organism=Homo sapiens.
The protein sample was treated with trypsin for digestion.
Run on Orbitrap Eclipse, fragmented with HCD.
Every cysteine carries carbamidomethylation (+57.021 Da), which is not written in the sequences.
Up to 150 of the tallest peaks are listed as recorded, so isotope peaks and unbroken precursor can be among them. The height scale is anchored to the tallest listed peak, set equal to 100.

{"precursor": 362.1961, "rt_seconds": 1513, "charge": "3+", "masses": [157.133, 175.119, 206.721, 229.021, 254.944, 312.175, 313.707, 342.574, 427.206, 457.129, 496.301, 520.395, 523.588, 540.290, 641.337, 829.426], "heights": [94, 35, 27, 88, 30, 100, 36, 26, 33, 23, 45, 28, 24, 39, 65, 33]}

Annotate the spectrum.
312.175 = y2+; 157.133 = a2+; 641.337 = y5+; 540.290 = y4+; 175.119 = y1+; 829.426 = y7+; 427.206 = y3+

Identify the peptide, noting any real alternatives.
* AIASTTLDHR (0.99)

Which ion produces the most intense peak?
That peak, m/z 312.175, is y2+: the last 2 residues (HR), charge 1+.

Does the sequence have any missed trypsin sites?
Missed sites: 0.

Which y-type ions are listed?
y1, y2, y3, y4, y5 and y7.

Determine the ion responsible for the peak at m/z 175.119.
At m/z 175.119: y1+, corresponding to the last residue (R), charge 1+.